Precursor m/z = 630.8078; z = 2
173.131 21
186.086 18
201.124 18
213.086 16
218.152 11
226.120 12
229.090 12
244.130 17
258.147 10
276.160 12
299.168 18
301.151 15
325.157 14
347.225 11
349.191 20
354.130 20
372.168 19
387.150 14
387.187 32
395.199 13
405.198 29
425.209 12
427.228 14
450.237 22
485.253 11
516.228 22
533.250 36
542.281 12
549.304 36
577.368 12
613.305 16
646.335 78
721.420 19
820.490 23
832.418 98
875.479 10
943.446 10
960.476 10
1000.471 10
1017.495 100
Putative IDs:
- (carb)-SLGQWLQEEK (probable)
Mods: carbamylation on the N-terminus
Molecular formula: C55H85N15O19
Calculated monoisotopic mass: 1259.6146 Da
Share of listed intensity explained: 63%
Cleavages seen: 7 of 9
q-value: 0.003
Organism: Rattus norvegicus
Precursor neutral mass: 1259.601 Da
Assignments: 276.160 -> y2 +EK, 405.198 -> y3 +E, 533.250 -> y4 +Q, 646.335 -> y5 +L, 832.418 -> y6 +W, 960.476 -> y7 +Q, 1017.495 -> y8 +G, 244.130 -> b2 +(carb)-SL, 301.151 -> b3 +G, 258.147 -> y2-H2O, 387.187 -> y3-H2O, 516.228 -> y4-NH3, 943.446 -> y7-NH3, 1000.471 -> y8-NH3, 226.120 -> b2-H2O, 186.086 -> internal GQ, 299.168 -> internal LGQ, 372.168 -> internal GQW, 387.150 -> internal QEE, 485.253 -> internal LGQW

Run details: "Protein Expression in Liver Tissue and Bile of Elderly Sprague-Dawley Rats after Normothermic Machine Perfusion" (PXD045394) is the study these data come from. The sample comes from Rattus norvegicus. The sample: strain: Sprague-Dawley; material: liver tissue. Protease for the digest: trypsin. The peptides were measured on impact II.